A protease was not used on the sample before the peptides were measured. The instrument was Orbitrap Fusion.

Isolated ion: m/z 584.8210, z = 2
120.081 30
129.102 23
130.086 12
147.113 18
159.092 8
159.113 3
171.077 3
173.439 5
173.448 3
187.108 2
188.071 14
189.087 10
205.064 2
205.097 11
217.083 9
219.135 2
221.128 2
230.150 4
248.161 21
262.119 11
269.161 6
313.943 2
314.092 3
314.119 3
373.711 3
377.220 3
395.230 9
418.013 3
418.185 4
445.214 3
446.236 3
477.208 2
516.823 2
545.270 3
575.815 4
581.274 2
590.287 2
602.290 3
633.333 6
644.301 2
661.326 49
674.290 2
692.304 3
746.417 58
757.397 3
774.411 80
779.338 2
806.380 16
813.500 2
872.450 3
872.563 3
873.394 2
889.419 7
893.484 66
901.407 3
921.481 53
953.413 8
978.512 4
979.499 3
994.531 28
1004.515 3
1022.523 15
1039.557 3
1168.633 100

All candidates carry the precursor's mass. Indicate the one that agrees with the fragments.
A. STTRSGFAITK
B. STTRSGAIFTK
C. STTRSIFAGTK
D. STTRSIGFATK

Which one? B, STTRSGAIFTK. Count of matched b and y ions: 7 for A, 10 for B, 6 for C and 6 for D.

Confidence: near certain
Assignments: 147.113 [y1], 248.161 [y2], 395.230 [y3], 189.087 [b2], 446.236 [b4], 590.287 [b6], 661.326 [b7], 774.411 [b8], 921.481 [b9], 1022.523 [b10], 129.102 [y1-H2O], 130.086 [y1-NH3], 230.150 [y2-H2O], 377.220 [y3-H2O], 171.077 [b2-H2O], 644.301 [b7-NH3], 1004.515 [b10-H2O], 633.333 [a7], 746.417 [a8], 893.484 [a9], 994.531 [a10], 575.815 [parent-H2O++], 1168.633 [parent], 120.081 [imm F]